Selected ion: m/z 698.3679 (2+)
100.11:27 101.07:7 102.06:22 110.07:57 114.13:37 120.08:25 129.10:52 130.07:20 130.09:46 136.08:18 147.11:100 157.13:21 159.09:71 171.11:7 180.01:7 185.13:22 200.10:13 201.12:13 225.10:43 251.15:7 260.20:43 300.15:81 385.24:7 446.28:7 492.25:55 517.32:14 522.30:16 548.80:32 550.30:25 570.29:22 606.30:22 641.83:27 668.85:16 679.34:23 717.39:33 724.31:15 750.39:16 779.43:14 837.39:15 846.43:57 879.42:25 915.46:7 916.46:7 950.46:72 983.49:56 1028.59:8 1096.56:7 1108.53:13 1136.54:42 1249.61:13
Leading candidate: LADLHEAEAWIK
Assignment confidence: very strong, 99%
Monoisotopic mass: 1394.7194 Da
Mass error: +1.3 ppm
Protein: Spectrin alpha chain, erythrocytic 1 (Spta1, P08032)
Protein positions: 903-914
Species: Mus musculus
Neutral mass: 1394.721 Da
Order not fixed by the main ion series: none
Identified fragments:
100.11 27 unknown
101.07 7 unknown
102.06 22 E immonium
110.07 57 H immonium
114.13 37 unknown
120.08 25 unknown
129.10 52 y(1)-H2O
130.07 20 unknown
130.09 46 y(1)-NH3
136.08 18 unknown
147.11 100 y(1)
157.13 21 a(2)
159.09 71 W immonium
171.11 7 unknown
180.01 7 unknown
185.13 22 b(2)
200.10 13 unknown
201.12 13 unknown
225.10 43 unknown
251.15 7 int LH
260.20 43 y(2)
300.15 81 b(3)
385.24 7 unknown
446.28 7 y(3)
492.25 55 y(8)²⁺
517.32 14 y(4)
522.30 16 a(5)
548.80 32 y(9)²⁺
550.30 25 b(5)
570.29 22 unknown
606.30 22 y(10)²⁺
641.83 27 y(11)²⁺
668.85 16 unknown
679.34 23 b(6)
717.39 33 y(6)
724.31 15 unknown
750.39 16 b(7)
779.43 14 unknown
837.39 15 unknown
846.43 57 y(7)
879.42 25 b(8)
915.46 7 unknown
916.46 7 unknown
950.46 72 b(9)
983.49 56 y(8)
1028.59 8 unknown
1096.56 7 unknown
1108.53 13 unknown
1136.54 42 b(10)
1249.61 13 b(11)

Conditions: Organism of origin: Mus musculus. Protease used: trypsin. Instrument used: Q Exactive.